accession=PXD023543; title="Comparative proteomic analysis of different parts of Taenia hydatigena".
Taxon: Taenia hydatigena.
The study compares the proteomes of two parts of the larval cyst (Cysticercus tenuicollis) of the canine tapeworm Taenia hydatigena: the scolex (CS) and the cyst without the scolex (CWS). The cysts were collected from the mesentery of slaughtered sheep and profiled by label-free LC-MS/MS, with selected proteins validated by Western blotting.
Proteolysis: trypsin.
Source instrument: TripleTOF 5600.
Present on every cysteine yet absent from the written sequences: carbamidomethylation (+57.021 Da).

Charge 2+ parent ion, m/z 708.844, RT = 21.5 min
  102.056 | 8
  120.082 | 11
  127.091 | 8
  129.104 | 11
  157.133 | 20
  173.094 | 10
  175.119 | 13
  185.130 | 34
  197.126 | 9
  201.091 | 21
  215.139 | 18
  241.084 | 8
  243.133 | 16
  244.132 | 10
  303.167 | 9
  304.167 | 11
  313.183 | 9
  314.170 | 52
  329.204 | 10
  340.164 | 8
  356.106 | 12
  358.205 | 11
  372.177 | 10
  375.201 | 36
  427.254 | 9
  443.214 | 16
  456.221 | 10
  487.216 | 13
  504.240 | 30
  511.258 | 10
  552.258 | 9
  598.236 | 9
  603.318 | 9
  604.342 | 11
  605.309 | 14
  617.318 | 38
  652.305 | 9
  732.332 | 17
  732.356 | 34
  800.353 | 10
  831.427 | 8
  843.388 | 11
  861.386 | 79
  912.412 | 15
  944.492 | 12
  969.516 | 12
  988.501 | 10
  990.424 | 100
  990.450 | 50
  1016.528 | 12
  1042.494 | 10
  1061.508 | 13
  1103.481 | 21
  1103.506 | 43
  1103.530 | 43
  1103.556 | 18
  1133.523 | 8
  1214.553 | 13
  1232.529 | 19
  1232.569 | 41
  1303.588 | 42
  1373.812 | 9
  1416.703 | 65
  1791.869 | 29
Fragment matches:
m/z 175.119: y(1)
m/z 304.167: y(2)
m/z 375.201: y(3)
m/z 504.240: y(4)
m/z 617.318: y(5)
m/z 732.356: y(6)
m/z 861.386: y(7)
m/z 990.450: y(8)
m/z 1103.530: y(9)
m/z 552.258: y(9)²⁺
m/z 1232.569: y(10)
m/z 1303.588: y(11)
m/z 652.305: y(11)²⁺
m/z 185.130: b(2)
m/z 314.170: b(3)
m/z 427.254: b(4)
m/z 800.353: b(7)
m/z 1042.494: b(9)
m/z 487.216: y(4)-NH3
m/z 843.388: y(7)-H2O
m/z 1214.553: y(10)-H2O
m/z 157.133: a(2)
m/z 215.139: internal-EL-CO
m/z 243.133: internal-EL
m/z 372.177: internal-ELE
m/z 443.214: internal-AELE
m/z 102.056: E immonium
Likeliest peptide: IAELEEDLEAER 0.99
Modified residues: none
Elemental formula: C59H97N15O25
Share of listed intensity explained: 52%
Precursor neutral mass: 1415.673 Da